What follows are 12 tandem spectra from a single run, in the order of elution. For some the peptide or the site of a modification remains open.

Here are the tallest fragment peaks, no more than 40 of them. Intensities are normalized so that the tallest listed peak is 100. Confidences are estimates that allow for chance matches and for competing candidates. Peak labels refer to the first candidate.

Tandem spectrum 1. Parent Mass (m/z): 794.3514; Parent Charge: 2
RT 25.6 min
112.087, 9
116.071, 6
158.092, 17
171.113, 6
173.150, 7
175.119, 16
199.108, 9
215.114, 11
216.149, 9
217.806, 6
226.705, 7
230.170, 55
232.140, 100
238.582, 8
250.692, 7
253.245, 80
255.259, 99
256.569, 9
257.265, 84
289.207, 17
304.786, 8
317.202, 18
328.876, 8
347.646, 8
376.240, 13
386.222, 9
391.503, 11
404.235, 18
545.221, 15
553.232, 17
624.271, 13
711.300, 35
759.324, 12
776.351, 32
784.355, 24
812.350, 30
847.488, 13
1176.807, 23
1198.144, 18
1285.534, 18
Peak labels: 175.119 = y1 | 232.140 = y2 | 776.351 = y8 | 317.202 = b1 | 404.235 = b2 | 553.232 = b3 | 624.271 = b4 | 711.300 = b5 | 812.350 = b6 | 158.092 = y1-NH3 | 215.114 = y2-NH3 | 759.324 = y8-NH3 | 386.222 = b2-H2O | 289.207 = a1 | 376.240 = a2 | 784.355 = a6 | 545.221 = PTSGSD internal | 112.087 = immonium R-NH3 | 230.170 = tag ion
Proposed sequence: [+229.1629]-SSC[+45.9877]ASTPTSGSDGR (prob. 90%)
Observed mass: 1586.688 Da

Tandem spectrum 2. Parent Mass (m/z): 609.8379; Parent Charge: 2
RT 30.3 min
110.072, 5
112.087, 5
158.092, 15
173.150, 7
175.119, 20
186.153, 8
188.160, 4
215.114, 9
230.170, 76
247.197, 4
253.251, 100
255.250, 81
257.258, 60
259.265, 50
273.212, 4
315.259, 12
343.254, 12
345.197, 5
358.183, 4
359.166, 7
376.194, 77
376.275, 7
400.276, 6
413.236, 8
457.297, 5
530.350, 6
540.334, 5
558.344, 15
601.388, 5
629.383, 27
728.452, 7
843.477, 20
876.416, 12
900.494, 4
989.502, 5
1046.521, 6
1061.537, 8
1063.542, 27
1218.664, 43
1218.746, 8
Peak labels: 175.119 = y1 | 376.194 = y4 | 876.416 = y10 | 343.254 = b1 | 400.276 = b2 | 457.297 = b3 | 558.344 = b4 | 629.383 = b5 | 728.452 = b6 | 843.477 = b7 | 900.494 = b8 | 158.092 = y1-NH3 | 215.114 = y2-NH3 | 358.183 = y4-H2O | 359.166 = y4-NH3 | 540.334 = b4-H2O | 315.259 = a1 | 530.350 = a4 | 601.388 = a5 | 1218.664 = precursor | 112.087 = immonium R-NH3 | 230.170 = tag ion
Proposed sequence: [TMT6plex]-LGGTAVDGSGR (prob. 99%)
Theoretical neutral mass: 1217.6567 Da; Share of listed intensity explained: 50%; Observed mass: 1217.661 Da

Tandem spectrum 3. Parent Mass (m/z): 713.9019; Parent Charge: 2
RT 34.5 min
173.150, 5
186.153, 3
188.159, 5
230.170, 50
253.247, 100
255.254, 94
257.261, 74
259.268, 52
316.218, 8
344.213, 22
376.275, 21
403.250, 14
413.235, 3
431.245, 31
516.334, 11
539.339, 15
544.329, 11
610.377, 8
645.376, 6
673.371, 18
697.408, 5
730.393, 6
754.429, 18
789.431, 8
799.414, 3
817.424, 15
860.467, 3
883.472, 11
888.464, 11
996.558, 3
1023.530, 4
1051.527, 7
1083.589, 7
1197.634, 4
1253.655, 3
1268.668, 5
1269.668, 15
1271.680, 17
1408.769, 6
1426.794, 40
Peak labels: 376.275 = y1 | 539.339 = y2 | 610.377 = y3 | 697.408 = y4 | 754.429 = y5 | 883.472 = y6 | 996.558 = y7 | 1083.589 = y8 | 344.213 = b1 | 431.245 = b2 | 544.329 = b3 | 673.371 = b4 | 730.393 = b5 | 817.424 = b6 | 888.464 = b7 | 1051.527 = b8 | 413.235 = b2-H2O | 799.414 = b6-H2O | 316.218 = a1 | 403.250 = a2 | 516.334 = a3 | 645.376 = a4 | 789.431 = a6 | 860.467 = a7 | 1023.530 = a8 | 1426.794 = precursor | 230.170 = tag ion
Proposed sequence: [TMT6plex]-NSIEGSAYK[TMT6plex] (prob. 99%)
Theoretical neutral mass: 1425.7869 Da; Share of listed intensity explained: 48%; Observed mass: 1425.789 Da

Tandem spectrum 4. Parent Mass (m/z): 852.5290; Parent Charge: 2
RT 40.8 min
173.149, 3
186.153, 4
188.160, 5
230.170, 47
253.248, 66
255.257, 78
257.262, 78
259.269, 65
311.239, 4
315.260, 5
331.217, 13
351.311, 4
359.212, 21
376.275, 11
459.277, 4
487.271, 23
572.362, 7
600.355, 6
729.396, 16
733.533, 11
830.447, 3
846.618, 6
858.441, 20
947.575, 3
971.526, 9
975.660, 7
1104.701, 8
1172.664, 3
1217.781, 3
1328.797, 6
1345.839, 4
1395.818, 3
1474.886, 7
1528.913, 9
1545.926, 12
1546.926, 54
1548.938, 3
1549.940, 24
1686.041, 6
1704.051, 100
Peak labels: 376.275 = y1 | 733.533 = y2 | 846.618 = y3 | 975.660 = y4 | 1104.701 = y5 | 1217.781 = y6 | 1345.839 = y7 | 359.212 = b1 | 487.271 = b2 | 600.355 = b3 | 729.396 = b4 | 858.441 = b5 | 971.526 = b6 | 331.217 = a1 | 459.277 = a2 | 572.362 = a3 | 830.447 = a5 | 1704.051 = precursor | 230.170 = tag ion
Proposed sequence: [TMT6plex]-EQIEELK[TMT6plex]K[TMT6plex] (prob. 99%)
Theoretical neutral mass: 1703.0438 Da; Share of listed intensity explained: 42%; Observed mass: 1703.043 Da

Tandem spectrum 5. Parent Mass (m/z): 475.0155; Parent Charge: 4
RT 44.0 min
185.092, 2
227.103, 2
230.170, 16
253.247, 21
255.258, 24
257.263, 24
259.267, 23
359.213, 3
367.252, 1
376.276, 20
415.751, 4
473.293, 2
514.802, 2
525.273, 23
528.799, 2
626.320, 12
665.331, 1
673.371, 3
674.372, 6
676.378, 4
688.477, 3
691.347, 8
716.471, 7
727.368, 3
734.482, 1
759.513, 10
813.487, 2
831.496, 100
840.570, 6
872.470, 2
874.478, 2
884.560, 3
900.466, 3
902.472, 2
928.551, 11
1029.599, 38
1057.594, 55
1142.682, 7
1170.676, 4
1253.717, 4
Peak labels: 376.276 = y1 | 525.273 = y2 | 626.320 = y3 | 727.368 = y4 | 359.213 = b1 | 716.471 = b2 | 831.496 = b3 | 928.551 = b4 | 1057.594 = b5 | 1170.676 = b6 | 813.487 = b3-H2O | 1253.717 = b7-H2O | 688.477 = a2 | 1029.599 = a5 | 1142.682 = a6 | 227.103 = PE internal | 473.293 = K[+229.1629]D internal | 230.170 = tag ion
Proposed sequence: [+229.1629]-EK[+229.1629]DPELTTC[+45.9877]K[+229.1629] (prob. 90%)
Observed mass: 1896.033 Da

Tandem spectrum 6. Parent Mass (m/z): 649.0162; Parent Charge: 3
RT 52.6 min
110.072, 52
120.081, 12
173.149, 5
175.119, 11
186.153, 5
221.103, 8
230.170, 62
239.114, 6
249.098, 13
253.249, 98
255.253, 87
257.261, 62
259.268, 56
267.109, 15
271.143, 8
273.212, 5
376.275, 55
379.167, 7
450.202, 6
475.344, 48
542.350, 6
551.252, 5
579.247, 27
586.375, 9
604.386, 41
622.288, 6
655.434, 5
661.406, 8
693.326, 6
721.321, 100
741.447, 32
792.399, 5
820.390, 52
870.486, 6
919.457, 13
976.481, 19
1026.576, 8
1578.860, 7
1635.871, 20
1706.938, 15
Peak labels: 376.275 = y1 | 475.344 = y2 | 604.386 = y3 | 741.447 = y4 | 870.486 = y5 | 1026.576 = y7 | 379.167 = b1 | 450.202 = b2 | 579.247 = b3 | 721.321 = b5 | 820.390 = b6 | 919.457 = b7 | 976.481 = b8 | 586.375 = y3-H2O | 551.252 = a3 | 693.326 = a5 | 792.399 = a6 | 239.114 = EH-CO internal | 249.098 = EH-H2O internal | 267.109 = EH internal | 110.072 = immonium H | 230.170 = tag ion
Proposed sequence: [+229.1629]-C[+45.9877]AEAAVVGVEHEVK[+229.1629] (prob. 90%)
Observed mass: 1944.027 Da

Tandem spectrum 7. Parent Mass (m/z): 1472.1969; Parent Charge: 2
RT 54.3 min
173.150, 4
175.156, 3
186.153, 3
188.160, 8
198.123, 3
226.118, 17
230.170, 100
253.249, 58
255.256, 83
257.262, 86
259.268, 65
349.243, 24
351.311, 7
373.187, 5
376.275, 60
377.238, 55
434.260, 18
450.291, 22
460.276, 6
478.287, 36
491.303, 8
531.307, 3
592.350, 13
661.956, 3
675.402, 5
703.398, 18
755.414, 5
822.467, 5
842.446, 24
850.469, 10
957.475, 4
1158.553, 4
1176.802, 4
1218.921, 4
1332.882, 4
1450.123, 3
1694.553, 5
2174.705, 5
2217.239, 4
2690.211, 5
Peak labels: 376.275 = y1 | 491.303 = y2 | 592.350 = y3 | 755.414 = y4 | 842.446 = y5 | 957.475 = y6 | 1158.553 = y8 | 377.238 = b1 | 478.287 = b2 | 703.398 = b4 | 850.469 = b5 | 460.276 = b2-H2O | 349.243 = a1 | 450.291 = a2 | 675.402 = a4 | 822.467 = a5 | 373.187 = PQF internal | 230.170 = tag ion
Proposed sequence: [TMT6plex]-FTPQFSTTETSSNQSNDSYTDK[TMT6plex] (prob. 99%)
Theoretical neutral mass: 2942.3823 Da; Share of listed intensity explained: 50%; Observed mass: 2942.379 Da

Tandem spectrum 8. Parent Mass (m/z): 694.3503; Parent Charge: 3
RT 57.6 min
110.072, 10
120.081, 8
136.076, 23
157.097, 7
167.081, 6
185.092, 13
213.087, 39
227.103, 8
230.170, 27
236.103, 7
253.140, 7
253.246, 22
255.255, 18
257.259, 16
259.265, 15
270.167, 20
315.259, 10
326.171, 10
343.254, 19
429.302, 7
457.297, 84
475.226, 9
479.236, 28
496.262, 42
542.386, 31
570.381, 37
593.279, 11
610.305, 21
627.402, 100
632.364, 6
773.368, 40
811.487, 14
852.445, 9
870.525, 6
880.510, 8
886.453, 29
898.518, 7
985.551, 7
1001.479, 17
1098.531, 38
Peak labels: 475.226 = y5 | 632.364 = b4 | 852.445 = b6 | 110.072 = immonium H | 120.081 = immonium F | 136.076 = immonium Y | 230.170 = tag ion
Proposed sequence: [TMT6plex]-MLASYGVFEEHIGGGER (prob. 60%)
Observed mass: 2080.029 Da

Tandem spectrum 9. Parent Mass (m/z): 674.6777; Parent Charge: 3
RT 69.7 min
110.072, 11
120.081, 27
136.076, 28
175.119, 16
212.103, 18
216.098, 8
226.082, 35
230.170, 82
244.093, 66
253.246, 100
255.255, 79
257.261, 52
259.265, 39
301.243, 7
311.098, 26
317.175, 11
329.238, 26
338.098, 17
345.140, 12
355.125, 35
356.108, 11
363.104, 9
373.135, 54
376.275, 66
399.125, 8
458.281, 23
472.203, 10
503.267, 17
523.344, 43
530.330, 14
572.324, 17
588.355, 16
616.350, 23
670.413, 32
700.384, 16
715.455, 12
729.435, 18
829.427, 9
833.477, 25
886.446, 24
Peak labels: 175.119 = y1 | 530.330 = y4 | 329.238 = b1 | 458.281 = b2 | 572.324 = b3 | 700.384 = b4 | 829.427 = b5 | 886.446 = b6 | 301.243 = a1 | 120.081 = immonium F | 230.170 = tag ion
Proposed sequence: [TMT6plex]-VENQEGVMNFDEILR (prob. 99%)
Theoretical neutral mass: 2021.0091 Da; Share of listed intensity explained: 23%; Observed mass: 2021.011 Da

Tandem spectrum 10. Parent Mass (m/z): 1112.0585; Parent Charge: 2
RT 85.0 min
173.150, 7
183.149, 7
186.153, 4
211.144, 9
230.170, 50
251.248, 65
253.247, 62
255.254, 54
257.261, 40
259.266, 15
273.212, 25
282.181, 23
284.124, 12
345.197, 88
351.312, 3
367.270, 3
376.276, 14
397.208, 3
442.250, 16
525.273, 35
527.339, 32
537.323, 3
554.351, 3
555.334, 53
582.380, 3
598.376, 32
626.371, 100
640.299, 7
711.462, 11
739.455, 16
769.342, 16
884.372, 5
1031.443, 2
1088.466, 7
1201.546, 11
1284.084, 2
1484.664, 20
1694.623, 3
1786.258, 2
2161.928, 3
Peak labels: 376.276 = y1 | 525.273 = y2 | 640.299 = y3 | 769.342 = y4 | 884.372 = y5 | 1031.443 = y6 | 1088.466 = y7 | 1201.546 = y8 | 1484.664 = y11 | 345.197 = b1 | 442.250 = b2 | 555.334 = b3 | 626.371 = b4 | 739.455 = b5 | 537.323 = b3-H2O | 527.339 = a3 | 598.376 = a4 | 711.462 = a5 | 183.149 = PL-CO internal | 211.144 = PL internal | 282.181 = PLA internal | 284.124 = PAD internal | 397.208 = IPAD internal | 230.170 = tag ion
Proposed sequence: [+229.1629]-DPLAIPADLGFDEDC[+45.9877]K[+229.1629] (prob. 90%)
Observed mass: 2222.102 Da

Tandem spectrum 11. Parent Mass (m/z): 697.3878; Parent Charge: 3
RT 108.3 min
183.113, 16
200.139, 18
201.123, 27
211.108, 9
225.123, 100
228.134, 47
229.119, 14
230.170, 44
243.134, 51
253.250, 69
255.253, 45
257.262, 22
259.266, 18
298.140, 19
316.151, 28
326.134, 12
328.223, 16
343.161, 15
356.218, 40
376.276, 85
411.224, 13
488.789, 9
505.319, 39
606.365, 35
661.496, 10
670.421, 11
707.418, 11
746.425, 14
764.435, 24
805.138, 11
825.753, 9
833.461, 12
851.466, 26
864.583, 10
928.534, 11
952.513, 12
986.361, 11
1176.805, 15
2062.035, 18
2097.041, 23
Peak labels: 376.276 = y1 | 505.319 = y2 | 606.365 = y3 | 707.418 = y4 | 764.435 = y5 | 851.466 = y6 | 243.134 = b2 | 356.218 = b3 | 746.425 = y5-H2O | 833.461 = y6-H2O | 225.123 = b2-H2O | 328.223 = a3 | 183.113 = LS-H2O internal | 200.139 = IN-CO internal | 201.123 = LS internal | 228.134 = IN internal | 229.119 = DL internal | 298.140 = LSD-H2O internal | 316.151 = LSD internal | 343.161 = NLD internal | 230.170 = tag ion
Proposed sequence: [Acetyl]-SLLSDLINLDLSGTTEK[TMT6plex] (prob. 99%)
Theoretical neutral mass: 2089.1357 Da; Share of listed intensity explained: 67%; Observed mass: 2089.142 Da

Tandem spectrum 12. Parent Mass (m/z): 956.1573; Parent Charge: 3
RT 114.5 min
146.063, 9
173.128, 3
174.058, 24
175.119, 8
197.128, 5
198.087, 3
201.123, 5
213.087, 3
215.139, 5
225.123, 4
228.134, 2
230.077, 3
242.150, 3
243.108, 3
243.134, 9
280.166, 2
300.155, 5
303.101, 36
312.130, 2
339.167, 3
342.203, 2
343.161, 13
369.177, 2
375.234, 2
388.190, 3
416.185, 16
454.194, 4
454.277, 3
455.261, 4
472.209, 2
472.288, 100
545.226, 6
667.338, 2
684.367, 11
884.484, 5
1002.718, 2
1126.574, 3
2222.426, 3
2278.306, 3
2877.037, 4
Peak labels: 175.119 = y1 | 375.234 = y3 | 472.288 = y4 | 684.367 = y6 | 884.484 = y8 | 1126.574 = y10 | 174.058 = b1 | 303.101 = b2 | 416.185 = b3 | 545.226 = b4 | 454.277 = y4-H2O | 455.261 = y4-NH3 | 228.134 = y4-NH3^2 | 667.338 = y6-NH3 | 146.063 = a1 | 388.190 = a3 | 173.128 = SL-CO internal | 201.123 = SL internal | 213.087 = PD internal | 215.139 = EI-CO internal | 225.123 = EI-H2O internal | 230.077 = ND internal | 242.150 = LQ internal | 243.108 = NQ internal | 243.134 = EI internal | 300.155 = IAD internal | 342.203 = DLI internal | 343.161 = LND internal
Proposed sequence: [Acetyl]-MEIELNDLIADLQSLNQSLPDPSLR (prob. 90%)
Theoretical neutral mass: 2865.4430 Da; Share of listed intensity explained: 89%; Observed mass: 2865.450 Da

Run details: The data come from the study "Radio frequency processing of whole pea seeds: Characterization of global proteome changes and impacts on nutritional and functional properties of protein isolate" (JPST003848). Sample: Lathyrus oleraceus subsp. oleraceus. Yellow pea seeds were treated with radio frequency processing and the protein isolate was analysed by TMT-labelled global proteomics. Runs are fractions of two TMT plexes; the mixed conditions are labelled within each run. Sample conditions: material: seed protein isolate. Protein cleavage by trypsin. MS instrument: Q Exactive.